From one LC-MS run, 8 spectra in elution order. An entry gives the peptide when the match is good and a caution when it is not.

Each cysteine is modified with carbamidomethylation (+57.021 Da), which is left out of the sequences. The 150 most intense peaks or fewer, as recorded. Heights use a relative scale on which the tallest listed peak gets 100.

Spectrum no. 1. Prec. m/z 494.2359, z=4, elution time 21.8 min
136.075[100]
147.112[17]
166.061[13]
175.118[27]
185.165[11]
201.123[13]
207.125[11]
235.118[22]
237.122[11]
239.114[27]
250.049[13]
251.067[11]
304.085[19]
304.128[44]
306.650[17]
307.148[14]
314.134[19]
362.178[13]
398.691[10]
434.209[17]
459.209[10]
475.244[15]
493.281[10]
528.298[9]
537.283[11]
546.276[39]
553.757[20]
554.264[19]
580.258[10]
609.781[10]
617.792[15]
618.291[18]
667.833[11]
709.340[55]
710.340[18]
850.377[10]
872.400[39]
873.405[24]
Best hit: HTHTYVGAPHYYAGGWR picked at isotope +1 99%
Modified residues: none
Formula: C92H121N27O23
Precursor neutral mass: 1972.914 Da (M+1 peak)
Peak identities: 175.118 y1, 475.244 y4, 546.276 y5, 709.340 y6, 872.400 y7, 553.757 y9++, 617.792 y11++, 239.114 b2, 398.691 b7++, 434.209 b8++, 459.209 b4-H2O, 207.125 internal-PH-CO, 235.118 internal-PH, 136.075 imm. Y, 618.291 y11++ iso1, 710.340 y6 iso1, 873.405 y7 iso1

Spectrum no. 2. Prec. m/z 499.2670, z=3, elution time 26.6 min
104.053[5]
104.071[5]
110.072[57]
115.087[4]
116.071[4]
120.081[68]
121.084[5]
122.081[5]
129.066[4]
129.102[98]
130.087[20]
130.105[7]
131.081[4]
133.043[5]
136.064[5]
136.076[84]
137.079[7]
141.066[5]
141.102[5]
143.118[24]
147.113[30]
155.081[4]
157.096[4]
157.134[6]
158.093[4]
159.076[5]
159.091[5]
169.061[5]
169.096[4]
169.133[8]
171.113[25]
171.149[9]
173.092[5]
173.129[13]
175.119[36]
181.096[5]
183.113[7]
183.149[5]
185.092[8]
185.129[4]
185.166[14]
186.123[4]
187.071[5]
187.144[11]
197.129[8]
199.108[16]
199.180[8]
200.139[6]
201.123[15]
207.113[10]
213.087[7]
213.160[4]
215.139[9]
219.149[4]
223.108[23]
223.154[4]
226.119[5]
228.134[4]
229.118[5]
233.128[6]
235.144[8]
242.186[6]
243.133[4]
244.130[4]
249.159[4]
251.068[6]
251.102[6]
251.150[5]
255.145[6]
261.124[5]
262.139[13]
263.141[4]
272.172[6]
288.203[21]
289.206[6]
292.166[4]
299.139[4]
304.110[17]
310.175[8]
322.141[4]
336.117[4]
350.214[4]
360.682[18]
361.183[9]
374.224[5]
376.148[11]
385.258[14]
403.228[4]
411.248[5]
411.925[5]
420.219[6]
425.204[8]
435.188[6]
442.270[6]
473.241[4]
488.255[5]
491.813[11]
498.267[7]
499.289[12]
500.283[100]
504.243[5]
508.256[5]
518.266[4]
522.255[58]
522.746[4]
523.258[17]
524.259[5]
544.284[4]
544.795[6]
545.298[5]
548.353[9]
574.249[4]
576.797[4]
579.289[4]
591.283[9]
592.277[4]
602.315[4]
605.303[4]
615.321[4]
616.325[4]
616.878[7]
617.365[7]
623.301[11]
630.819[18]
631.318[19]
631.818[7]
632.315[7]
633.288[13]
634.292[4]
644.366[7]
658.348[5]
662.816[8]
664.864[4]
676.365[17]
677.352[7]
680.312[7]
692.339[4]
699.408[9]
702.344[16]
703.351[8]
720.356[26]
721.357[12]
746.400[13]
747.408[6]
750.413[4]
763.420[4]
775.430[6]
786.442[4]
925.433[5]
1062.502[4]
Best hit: LKVYDGVPTPYDK picked at isotope +1 99%
Modified residues: none
Formula: C70H107N15O21
Precursor neutral mass: 1494.779 Da (M+1 peak)
Peak identities: 147.113 y1, 262.139 y2, 425.204 y3, 522.255 y4, 623.301 y5, 720.356 y6, 360.682 y6++, 242.186 b2, 310.175 b5++, 676.365 b6, 775.430 b7, 129.102 y1-H2O, 130.087 y1-NH3, 244.130 y2-H2O, 504.243 y4-H2O, 702.344 y6-H2O, 602.315 b5-NH3, 336.117 internal-YDG, 376.148 internal-PYD, 435.188 internal-VYDG, 574.249 internal-PTPYD, 136.076 imm. Y, 130.105 y1-H2O iso1, 137.079 imm. Y iso1, 263.141 y2 iso1, 361.183 y6++ iso1, 523.258 y4 iso1, 524.259 y4 iso2, 703.351 y6-H2O iso1, 721.357 y6 iso1

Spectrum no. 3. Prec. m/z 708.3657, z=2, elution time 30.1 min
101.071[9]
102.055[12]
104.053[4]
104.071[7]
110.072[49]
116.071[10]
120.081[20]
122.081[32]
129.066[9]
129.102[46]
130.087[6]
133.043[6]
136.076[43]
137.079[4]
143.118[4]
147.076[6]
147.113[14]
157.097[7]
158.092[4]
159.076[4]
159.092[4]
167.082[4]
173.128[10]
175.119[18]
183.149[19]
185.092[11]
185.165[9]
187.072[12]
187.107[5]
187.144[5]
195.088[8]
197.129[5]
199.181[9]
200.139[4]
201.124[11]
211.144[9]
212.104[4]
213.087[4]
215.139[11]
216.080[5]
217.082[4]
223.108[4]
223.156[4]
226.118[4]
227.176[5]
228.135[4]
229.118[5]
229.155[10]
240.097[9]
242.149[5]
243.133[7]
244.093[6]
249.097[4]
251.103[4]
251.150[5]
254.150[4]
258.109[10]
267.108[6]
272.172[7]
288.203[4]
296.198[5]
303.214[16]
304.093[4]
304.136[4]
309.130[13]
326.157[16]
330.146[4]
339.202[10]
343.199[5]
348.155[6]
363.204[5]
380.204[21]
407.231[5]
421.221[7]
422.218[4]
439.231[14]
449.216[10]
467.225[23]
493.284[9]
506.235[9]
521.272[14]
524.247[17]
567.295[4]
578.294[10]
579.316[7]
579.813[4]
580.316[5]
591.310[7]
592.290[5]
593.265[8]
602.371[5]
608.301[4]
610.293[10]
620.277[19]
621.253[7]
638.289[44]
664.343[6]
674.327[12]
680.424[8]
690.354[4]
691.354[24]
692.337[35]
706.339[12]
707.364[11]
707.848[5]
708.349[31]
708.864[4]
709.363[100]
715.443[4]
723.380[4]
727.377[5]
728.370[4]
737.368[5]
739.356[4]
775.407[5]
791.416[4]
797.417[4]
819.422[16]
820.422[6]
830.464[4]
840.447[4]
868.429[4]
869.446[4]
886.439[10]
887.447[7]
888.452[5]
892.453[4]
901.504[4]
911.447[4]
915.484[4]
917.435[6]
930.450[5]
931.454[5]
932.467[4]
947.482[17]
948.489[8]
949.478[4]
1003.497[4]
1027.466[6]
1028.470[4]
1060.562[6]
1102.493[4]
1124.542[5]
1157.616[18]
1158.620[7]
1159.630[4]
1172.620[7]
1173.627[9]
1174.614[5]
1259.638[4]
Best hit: EQPIQIDLDTSR picked at isotope +1 90%
Modified residues: none
Formula: C59H99N17O23
Precursor neutral mass: 1414.717 Da (M+1 peak)
Peak identities: 175.119 y1, 591.310 y5, 706.339 y6, 819.422 y7, 947.482 y8, 1060.562 y9, 1157.616 y10, 579.316 y10++, 258.109 b2, 158.092 y1-NH3, 930.450 y8-NH3, 240.097 b2-H2O, 578.294 b5-H2O, 102.055 a1, 101.071 imm. Q, 579.813 y10++ iso1, 580.316 y10++ iso2, 820.422 y7 iso1, 931.454 y8-NH3 iso1, 948.489 y8 iso1, 1158.620 y10 iso1, 1159.630 y10 iso2

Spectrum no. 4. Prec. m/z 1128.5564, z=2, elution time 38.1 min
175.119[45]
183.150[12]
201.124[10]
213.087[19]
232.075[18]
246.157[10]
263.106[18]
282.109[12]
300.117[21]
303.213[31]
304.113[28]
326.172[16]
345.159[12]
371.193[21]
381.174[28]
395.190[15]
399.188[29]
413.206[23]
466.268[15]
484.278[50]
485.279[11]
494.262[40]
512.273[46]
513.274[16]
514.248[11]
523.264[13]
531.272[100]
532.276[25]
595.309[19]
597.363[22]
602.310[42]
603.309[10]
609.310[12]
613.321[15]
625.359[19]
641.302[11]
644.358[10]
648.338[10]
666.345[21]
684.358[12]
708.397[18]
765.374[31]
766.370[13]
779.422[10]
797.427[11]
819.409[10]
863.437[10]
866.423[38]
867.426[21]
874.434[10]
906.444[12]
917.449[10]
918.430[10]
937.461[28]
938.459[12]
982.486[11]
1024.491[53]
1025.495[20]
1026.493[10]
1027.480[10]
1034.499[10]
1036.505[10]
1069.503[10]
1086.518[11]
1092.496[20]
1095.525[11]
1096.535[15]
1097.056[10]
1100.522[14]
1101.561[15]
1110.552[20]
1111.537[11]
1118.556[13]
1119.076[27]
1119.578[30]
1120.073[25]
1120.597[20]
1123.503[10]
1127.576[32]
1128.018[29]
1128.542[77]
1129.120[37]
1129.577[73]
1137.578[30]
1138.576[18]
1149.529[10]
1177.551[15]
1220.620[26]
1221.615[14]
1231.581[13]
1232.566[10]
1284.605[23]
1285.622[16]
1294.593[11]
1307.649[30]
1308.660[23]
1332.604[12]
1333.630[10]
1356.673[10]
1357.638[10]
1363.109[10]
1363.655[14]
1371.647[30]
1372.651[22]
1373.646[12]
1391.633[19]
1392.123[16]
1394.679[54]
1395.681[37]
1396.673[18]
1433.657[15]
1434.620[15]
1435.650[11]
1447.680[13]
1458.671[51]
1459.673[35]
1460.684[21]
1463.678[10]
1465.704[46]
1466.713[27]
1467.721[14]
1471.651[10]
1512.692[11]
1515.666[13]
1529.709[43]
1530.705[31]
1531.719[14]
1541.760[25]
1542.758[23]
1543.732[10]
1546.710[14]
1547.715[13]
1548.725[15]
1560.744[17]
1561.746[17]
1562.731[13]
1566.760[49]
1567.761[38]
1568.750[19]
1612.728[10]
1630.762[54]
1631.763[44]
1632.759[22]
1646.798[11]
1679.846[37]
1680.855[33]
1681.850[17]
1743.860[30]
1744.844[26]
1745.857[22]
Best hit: LPDSVLTASSM(+15.99)LSATYAPGMAR picked at isotope +1 50%; alternatively IPDSVLTASSM(+15.99)LSATYAPGMAR picked at isotope +1 50%
Precursor neutral mass: 2255.098 Da (M+1 peak)
Peak identities (first sequence): 175.119 y1, 246.157 y2, 531.272 y5, 602.310 y6, 765.374 y7, 866.423 y8, 937.461 y9, 1024.491 y10, 1137.578 y11, 1284.605 y12, 1371.647 y13, 1458.671 y14, 1529.709 y15, 1630.762 y16, 1743.860 y17, 326.172 b3, 413.206 b4, 512.273 b5, 625.359 b6, 1118.556 b11, 514.248 y5-NH3, 1220.620 y12-CH4SO, 1307.649 y13-CH4SO, 1394.679 y14-CH4SO, 1512.692 y15-NH3, 1566.760 y16-CH4SO, 1679.846 y17-CH4SO, 395.190 b4-H2O, 494.262 b5-H2O, 708.397 b7-H2O, 1100.522 b11-H2O, 183.150 a2, 484.278 a5, 597.363 a6, 201.124 internal-LS, 213.087 internal-PD, 282.109 internal-PDS-H2O, 300.117 internal-PDS, 399.188 internal-PDSV, 613.321 internal-PDSVLT, 485.279 a5 iso1, 513.274 b5 iso1, 532.276 y5 iso1, 603.309 y6 iso1, 867.426 y8 iso1, 938.459 y9 iso1, 1025.495 y10 iso1, 1026.493 y10 iso2, 1138.576 y11 iso1, 1221.615 y12-CH4SO iso1, 1308.660 y13-CH4SO iso1, 1372.651 y13 iso1, 1373.646 y13 iso2, 1395.681 y14-CH4SO iso1, 1396.673 y14-CH4SO iso2, 1459.673 y14 iso1, 1460.684 y14 iso2, 1530.705 y15 iso1, 1531.719 y15 iso2, 1567.761 y16-CH4SO iso1, 1631.763 y16 iso1, 1632.759 y16 iso2, 1680.855 y17-CH4SO iso1, 1681.850 y17-CH4SO iso2

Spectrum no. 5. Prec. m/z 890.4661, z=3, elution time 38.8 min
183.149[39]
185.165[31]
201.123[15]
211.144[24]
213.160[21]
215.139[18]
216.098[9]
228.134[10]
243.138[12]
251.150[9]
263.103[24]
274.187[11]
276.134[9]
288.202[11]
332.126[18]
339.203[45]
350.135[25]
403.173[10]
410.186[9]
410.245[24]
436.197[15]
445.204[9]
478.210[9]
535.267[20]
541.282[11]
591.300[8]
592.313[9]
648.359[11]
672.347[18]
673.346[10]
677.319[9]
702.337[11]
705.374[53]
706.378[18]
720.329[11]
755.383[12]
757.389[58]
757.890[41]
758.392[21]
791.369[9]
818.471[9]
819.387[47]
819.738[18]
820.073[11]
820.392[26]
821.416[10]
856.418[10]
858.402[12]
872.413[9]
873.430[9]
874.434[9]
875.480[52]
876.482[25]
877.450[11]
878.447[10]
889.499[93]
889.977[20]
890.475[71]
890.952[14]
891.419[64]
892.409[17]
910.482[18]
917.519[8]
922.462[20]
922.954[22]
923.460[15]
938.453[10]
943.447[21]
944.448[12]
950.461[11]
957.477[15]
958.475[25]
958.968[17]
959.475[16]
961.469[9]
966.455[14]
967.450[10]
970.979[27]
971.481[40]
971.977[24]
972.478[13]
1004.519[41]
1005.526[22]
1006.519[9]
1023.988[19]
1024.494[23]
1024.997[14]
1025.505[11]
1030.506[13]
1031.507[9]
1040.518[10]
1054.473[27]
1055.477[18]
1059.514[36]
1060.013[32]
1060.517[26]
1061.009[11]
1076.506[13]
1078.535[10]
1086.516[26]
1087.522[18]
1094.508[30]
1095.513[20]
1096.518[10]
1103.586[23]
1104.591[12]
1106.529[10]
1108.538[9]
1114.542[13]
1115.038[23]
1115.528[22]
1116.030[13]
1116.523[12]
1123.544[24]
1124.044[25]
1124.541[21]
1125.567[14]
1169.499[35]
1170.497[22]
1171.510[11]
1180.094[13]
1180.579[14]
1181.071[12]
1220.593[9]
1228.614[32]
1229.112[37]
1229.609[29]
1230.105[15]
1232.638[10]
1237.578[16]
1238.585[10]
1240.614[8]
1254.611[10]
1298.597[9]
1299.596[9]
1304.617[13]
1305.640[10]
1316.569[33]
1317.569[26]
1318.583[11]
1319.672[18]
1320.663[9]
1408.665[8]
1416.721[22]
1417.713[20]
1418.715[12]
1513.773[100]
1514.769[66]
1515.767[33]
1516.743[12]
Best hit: VLPLQAMCNKPPSEVEGLGLVTCR picked at isotope +1 99%
Modified residues: only the fixed ones
Formula: C114H194N32O35S3
Precursor neutral mass: 2668.376 Da (M+1 peak)
Peak identities: 436.197 y3, 535.267 y4, 648.359 y5, 705.374 y6, 818.471 y7, 875.480 y8, 1004.519 y9, 1103.586 y10, 1232.638 y11, 1319.672 y12, 1416.721 y13, 1513.773 y14, 757.389 y14++, 958.475 y17++, 1023.988 y18++, 1059.514 y19++, 1123.544 y20++, 1180.094 y21++, 1228.614 y22++, 213.160 b2, 1114.542 y20-H2O++, 1115.038 y20-NH3++, 185.165 a2, 228.134 internal-GLG, 339.203 internal-PLQ, 410.245 internal-PLQA, 541.282 internal-PLQAM, 706.378 y6 iso1, 757.890 y14++ iso1, 758.392 y14++ iso2, 876.482 y8 iso1, 1005.526 y9 iso1, 1024.494 y18++ iso1, 1024.997 y18++ iso2, 1025.505 y18++ iso3, 1060.013 y19++ iso1, 1060.517 y19++ iso2, 1104.591 y10 iso1, 1124.044 y20++ iso1, 1124.541 y20++ iso2, 1229.112 y22++ iso1, 1229.609 y22++ iso2, 1230.105 y22++ iso3, 1417.713 y13 iso1, 1418.715 y13 iso2, 1514.769 y14 iso1, 1515.767 y14 iso2

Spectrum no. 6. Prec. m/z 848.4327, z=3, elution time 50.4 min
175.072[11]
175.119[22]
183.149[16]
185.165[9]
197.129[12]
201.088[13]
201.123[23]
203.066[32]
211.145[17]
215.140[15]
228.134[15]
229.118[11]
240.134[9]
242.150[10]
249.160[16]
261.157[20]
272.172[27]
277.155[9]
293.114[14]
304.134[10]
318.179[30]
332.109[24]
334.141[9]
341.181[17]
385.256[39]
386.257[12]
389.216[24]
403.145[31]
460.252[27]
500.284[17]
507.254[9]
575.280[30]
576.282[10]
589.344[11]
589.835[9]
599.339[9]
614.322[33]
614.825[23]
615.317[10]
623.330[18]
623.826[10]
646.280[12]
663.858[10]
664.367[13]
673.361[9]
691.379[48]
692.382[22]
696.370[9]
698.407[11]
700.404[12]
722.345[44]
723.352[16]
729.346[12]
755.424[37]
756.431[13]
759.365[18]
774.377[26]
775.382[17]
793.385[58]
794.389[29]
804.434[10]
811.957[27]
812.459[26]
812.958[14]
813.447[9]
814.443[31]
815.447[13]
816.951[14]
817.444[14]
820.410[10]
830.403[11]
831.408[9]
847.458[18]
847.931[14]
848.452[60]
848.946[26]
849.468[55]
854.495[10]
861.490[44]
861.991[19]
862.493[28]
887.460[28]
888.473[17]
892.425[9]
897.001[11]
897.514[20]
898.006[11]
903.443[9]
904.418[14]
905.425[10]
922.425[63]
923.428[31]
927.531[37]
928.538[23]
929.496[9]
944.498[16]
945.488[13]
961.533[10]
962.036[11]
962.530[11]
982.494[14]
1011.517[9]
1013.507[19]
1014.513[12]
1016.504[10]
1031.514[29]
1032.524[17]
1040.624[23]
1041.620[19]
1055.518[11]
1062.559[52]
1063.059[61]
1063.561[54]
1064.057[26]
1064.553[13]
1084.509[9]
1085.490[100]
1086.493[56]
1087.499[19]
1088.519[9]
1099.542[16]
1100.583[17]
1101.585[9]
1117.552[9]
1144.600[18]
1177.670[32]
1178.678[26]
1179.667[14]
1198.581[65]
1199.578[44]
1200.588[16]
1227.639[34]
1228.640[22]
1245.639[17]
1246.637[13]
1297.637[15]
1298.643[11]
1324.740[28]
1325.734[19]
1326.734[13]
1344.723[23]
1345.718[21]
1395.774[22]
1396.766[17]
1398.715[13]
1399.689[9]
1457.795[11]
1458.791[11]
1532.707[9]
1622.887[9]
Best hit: KPGDTFQIGSLTVLYEAFDAAGNK picked at isotope +1 99%
Modified residues: none
Formula: C115H176N28O37
Precursor neutral mass: 2542.276 Da (M+1 peak)
Peak identities: 261.157 y2, 318.179 y3, 389.216 y4, 460.252 y5, 575.280 y6, 722.345 y7, 793.385 y8, 922.425 y9, 1085.490 y10, 1198.581 y11, 1297.637 y12, 1398.715 y13, 774.377 b7, 887.460 b8, 944.498 b9, 1031.514 b10, 1144.600 b11, 1245.639 b12, 623.330 b12++, 1344.723 b13, 1457.795 b14, 904.418 y9-H2O, 1013.507 b10-H2O, 507.254 b10-H2O++, 1227.639 b12-H2O, 614.322 b12-H2O++, 663.858 b13-H2O++, 334.141 internal-AFD, 646.280 internal-PGDTFQ, 576.282 y6 iso1, 614.825 b12-H2O++ iso1, 623.826 b12++ iso1, 723.352 y7 iso1, 775.382 b7 iso1, 794.389 y8 iso1, 905.425 y9-H2O iso1, 923.428 y9 iso1, 1014.513 b10-H2O iso1, 1032.524 b10 iso1, 1086.493 y10 iso1, 1087.499 y10 iso2, 1199.578 y11 iso1, 1200.588 y11 iso2, 1228.640 b12-H2O iso1, 1246.637 b12 iso1, 1298.643 y12 iso1, 1345.718 b13 iso1, 1458.791 b14 iso1

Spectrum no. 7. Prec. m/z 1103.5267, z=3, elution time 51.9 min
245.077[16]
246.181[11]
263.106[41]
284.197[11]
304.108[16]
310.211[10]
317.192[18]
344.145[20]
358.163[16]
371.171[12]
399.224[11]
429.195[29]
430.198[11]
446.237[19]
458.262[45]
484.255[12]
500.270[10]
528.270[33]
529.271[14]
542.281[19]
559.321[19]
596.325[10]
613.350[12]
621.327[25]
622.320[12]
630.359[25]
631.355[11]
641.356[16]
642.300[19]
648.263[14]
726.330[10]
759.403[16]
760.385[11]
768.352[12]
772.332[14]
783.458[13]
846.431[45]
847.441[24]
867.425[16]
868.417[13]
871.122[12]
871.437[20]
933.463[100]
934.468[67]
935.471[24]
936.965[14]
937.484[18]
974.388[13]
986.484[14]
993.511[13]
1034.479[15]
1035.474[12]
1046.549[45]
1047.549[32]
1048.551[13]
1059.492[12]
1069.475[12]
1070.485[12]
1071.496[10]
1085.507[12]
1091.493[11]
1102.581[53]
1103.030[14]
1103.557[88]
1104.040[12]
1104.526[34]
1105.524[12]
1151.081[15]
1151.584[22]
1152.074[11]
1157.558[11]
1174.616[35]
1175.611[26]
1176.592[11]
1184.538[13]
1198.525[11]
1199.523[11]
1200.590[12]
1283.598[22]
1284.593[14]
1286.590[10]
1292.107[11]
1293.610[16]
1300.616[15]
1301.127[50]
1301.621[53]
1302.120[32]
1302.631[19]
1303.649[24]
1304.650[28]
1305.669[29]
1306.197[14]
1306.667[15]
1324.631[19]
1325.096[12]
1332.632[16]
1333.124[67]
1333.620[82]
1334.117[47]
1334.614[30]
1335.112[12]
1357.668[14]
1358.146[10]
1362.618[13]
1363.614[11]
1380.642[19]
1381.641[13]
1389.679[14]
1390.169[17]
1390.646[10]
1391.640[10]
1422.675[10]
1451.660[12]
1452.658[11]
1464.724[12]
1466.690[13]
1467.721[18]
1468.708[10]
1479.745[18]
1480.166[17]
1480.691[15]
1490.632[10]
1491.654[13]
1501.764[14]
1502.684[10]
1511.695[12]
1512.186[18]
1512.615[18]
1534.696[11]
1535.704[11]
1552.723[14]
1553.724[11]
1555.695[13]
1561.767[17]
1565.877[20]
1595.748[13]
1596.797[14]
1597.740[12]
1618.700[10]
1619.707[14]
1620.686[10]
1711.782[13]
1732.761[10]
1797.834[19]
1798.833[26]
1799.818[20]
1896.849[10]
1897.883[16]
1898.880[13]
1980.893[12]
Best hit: GVGM(+15.99)TADPDNPLVMEVLTASSTAYSYYPDVK picked at isotope +1 90%
Modified residues: oxidation on M4
Formula: C145H223N33O51S2
Precursor neutral mass: 3307.558 Da (M+1 peak)
Peak identities: 246.181 y2, 458.262 y4, 621.327 y5, 871.437 y7, 1034.479 y8, 1293.610 y11, 1380.642 y12, 1451.660 y13, 726.330 y13++, 1552.723 y14, 648.263 b7, 974.388 b10, 1184.538 b12, 1283.598 b13, 1362.618 y12-H2O, 1534.696 y14-H2O, 768.352 y14-NH3++, 1035.474 y8 iso1, 1284.593 b13 iso1, 1363.614 y12-H2O iso1, 1381.641 y12 iso1, 1452.658 y13 iso1, 1535.704 y14-H2O iso1, 1553.724 y14 iso1

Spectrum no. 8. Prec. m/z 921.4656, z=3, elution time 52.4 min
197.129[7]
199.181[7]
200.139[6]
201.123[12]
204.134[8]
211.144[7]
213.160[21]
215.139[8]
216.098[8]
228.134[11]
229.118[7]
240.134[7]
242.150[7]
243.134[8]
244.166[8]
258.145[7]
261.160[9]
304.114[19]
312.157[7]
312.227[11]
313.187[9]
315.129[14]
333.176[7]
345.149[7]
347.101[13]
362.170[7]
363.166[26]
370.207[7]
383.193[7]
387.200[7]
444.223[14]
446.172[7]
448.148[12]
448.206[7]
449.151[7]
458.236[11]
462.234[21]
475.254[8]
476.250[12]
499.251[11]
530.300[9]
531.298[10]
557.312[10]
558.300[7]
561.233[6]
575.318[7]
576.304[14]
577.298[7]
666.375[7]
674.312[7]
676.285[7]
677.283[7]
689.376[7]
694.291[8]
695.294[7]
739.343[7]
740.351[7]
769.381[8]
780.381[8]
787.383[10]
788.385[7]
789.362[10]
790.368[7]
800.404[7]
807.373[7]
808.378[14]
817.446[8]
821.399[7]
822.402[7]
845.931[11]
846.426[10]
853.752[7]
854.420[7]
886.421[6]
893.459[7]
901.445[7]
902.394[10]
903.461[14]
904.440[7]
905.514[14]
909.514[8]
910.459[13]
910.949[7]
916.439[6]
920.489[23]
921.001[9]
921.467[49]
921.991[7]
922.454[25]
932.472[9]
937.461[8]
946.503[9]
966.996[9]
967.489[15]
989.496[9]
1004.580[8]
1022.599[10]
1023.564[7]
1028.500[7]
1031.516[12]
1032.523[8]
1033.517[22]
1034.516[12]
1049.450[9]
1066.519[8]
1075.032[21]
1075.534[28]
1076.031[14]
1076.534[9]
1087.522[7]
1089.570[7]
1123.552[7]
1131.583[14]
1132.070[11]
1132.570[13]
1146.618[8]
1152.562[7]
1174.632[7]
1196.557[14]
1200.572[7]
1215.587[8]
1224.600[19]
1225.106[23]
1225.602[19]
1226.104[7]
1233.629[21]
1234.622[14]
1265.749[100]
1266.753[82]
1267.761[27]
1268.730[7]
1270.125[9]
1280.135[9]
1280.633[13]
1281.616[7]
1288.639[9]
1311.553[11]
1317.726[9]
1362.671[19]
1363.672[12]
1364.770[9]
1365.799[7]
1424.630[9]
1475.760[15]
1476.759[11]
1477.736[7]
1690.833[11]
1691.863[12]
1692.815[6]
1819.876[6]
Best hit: AIQGEISELESQLESLSEQLKDEGK picked at isotope +2 99%
Modified residues: none
Formula: C116H194N30O47
Precursor neutral mass: 2761.375 Da (M+2 peak)
Peak identities: 204.134 y2, 333.176 y3, 448.206 y4, 576.304 y5, 689.376 y6, 817.446 y7, 946.503 y8, 1033.517 y9, 1146.618 y10, 1233.629 y11, 1362.671 y12, 1475.760 y13, 1690.833 y15, 845.931 y15++, 1819.876 y16, 910.459 y16++, 966.996 y17++, 1031.516 y18++, 1075.032 y19++, 1131.583 y20++, 1224.600 y22++, 1288.639 y23++, 313.187 b3, 370.207 b4, 499.251 b5, 558.300 y5-H2O, 800.404 y7-NH3, 901.445 y16-H2O++, 1066.519 y19-NH3++, 1215.587 y22-H2O++, 1280.135 y23-NH3++, 1270.125 b23-H2O++, 315.129 internal-QGE, 846.426 y15++ iso1, 1034.516 y9 iso1, 1075.534 y19++ iso1, 1076.031 y19++ iso2, 1076.534 y19++ iso3, 1225.106 y22++ iso1, 1225.602 y22++ iso2, 1226.104 y22++ iso3, 1234.622 y11 iso1, 1280.633 y23-NH3++ iso1, 1363.672 y12 iso1, 1476.759 y13 iso1

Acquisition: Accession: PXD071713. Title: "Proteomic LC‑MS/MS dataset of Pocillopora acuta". Species: Pocillopora acuta. The study asks which coral proteins change at the onset of metamorphosis, from swimming planula to the metamorphosis-committed settler (stage 4). Pools of larvae from distinct brooding Pocillopora acuta parent colonies were sampled at both stages to consider maternal carry-over effects. Sample details: material: whole larvae (pool of 10); time: stage 4 settler. Enzyme: trypsin. Mass spectrometer: Q Exactive HF. Fragmentation method: HCD.